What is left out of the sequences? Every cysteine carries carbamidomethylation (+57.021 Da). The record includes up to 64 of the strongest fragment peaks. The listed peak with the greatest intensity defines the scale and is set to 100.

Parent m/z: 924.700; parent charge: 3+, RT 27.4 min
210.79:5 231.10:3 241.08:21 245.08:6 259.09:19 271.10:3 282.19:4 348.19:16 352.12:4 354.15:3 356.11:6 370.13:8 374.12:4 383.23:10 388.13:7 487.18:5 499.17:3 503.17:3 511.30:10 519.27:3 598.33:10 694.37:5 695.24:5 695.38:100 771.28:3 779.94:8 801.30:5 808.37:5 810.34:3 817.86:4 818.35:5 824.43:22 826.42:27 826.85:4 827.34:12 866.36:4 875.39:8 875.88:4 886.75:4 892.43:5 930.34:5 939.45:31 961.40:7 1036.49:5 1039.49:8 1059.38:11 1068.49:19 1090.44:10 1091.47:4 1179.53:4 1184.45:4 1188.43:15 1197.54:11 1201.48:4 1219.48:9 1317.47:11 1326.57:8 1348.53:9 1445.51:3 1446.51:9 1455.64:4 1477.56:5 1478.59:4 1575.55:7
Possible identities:
* K[Label:2H(4)]EQES[Phospho]DEEEEEEEEDEPSGATTR[Label:13C(6)] 99%
Elemental formula: C98[13C]6H157[2H]4N28O58P | Calculated mass: 2771.0699 Da | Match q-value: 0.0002 | Organism: Homo sapiens
Interpreted peaks:
internal-EE-CO: 231.10
internal-EE-H2O: 241.08
internal-DE: 245.08
internal-EE: 259.09
y2: 282.19
y7^2: 348.19
internal-DEE-H2O: 356.11
internal-EEE-H2O: 370.13
internal-DEE: 374.12
y3: 383.23
internal-EEE: 388.13
internal-DEEE: 503.17
y5: 511.30
b4: 519.27
y6: 598.33
y7: 695.38
b6: 801.30
y8: 824.43
b7: 930.34
y9: 939.45
b8-H3PO4: 961.40
b8: 1059.38
y10: 1068.49
b9-H3PO4: 1090.44
y11-H2O: 1179.53
b9: 1188.43
y11: 1197.54
b10-H3PO4: 1219.48
b10: 1317.47
y12: 1326.57
b11-H3PO4: 1348.53
b11: 1446.51
y13: 1455.64
b12-H3PO4: 1477.56
b12: 1575.55

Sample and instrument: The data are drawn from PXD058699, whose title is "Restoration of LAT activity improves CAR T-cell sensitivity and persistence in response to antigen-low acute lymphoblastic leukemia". The material is from Homo sapiens. Sample details: strain: Jurkat (CD22BBz CAR clone) co-incubated with NALM6; material: cells; time: 15 min co-incubation; extract: phosphopeptides (TiO2 and Fe-NTA enrichment); fraction: high pH fraction 6. Proteins were proteolysed with trypsin. The mass spectrometer used was Q Exactive HF-X, with HCD as the fragmentation method.